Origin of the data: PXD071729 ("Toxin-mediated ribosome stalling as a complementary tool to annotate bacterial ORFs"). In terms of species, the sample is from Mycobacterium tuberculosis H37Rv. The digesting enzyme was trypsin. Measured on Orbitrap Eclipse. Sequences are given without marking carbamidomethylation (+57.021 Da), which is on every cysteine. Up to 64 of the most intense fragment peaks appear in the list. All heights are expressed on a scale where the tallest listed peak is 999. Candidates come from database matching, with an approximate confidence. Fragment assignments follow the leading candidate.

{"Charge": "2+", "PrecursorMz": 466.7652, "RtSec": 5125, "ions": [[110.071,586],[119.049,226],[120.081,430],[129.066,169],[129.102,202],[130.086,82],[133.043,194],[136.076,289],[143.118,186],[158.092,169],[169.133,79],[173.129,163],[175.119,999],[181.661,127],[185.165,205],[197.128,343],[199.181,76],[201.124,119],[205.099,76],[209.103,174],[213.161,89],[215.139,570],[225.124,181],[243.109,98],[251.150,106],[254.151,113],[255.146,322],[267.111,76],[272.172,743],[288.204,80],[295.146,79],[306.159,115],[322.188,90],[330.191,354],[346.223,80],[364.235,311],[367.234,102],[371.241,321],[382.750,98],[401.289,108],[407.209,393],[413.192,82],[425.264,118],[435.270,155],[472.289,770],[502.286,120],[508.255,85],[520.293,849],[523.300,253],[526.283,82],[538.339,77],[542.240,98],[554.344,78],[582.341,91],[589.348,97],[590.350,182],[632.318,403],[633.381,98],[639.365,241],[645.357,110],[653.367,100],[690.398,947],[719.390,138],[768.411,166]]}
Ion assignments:
  175.119 y1
  306.159 y2
  407.209 y3
  520.293 y4
  633.381 y5
  690.398 y6
  158.092 y1-NH3
  502.286 y4-H2O
  225.124 b2-H2O
  215.139 a2
Call: ELGLLTMR
Estimated confidence: high, 99%
Mods: none; Theoretical neutral mass: 931.5161 Da; Bond coverage: 6 of 7; Measured neutral mass: 931.516 Da; Residues the ladder does not order: E1-L2
Further peaks fit a co-eluting peptide: LLHAFGECTVPR, charge 3, m/z 467.24; its peaks: y2 272.172, b3 364.235, y3 371.241, b4 435.270, y4 472.289, b5 582.341, y5 632.318, b6 639.365, b7 768.411